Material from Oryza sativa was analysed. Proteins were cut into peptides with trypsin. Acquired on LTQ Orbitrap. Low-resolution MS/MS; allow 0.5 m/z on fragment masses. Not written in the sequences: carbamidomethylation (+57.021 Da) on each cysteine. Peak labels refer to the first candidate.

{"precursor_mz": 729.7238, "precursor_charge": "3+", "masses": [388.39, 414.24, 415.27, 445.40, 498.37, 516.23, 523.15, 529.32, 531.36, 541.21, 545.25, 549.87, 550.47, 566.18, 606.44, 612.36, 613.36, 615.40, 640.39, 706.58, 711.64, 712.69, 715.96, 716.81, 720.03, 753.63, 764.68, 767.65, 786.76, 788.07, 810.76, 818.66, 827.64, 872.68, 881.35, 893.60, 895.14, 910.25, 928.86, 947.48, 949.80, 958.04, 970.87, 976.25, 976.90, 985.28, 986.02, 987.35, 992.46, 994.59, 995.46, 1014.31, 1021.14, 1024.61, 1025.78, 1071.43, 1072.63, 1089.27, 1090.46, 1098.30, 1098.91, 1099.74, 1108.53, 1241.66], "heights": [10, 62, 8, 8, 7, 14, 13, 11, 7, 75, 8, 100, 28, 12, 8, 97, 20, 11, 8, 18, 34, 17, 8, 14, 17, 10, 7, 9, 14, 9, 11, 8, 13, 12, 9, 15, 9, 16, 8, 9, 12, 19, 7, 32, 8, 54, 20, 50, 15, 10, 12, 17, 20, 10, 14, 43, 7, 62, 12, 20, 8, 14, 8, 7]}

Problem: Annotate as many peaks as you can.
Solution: y5 = 516.23; y11 = 1098.30; y11^2 = 549.87; y12^2 = 606.44; y17^2 = 895.14; y19^2 = 987.35; b9 = 976.25; b10 = 1089.27; b10^2 = 545.25; b18^2 = 949.80; b19^2 = 985.28; b20^2 = 1021.14; y15^2 or b15^2 = 786.76; b10 13C = 1090.46

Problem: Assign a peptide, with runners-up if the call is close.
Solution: TILASETMEIPEGVTVQVAAK (almost certain)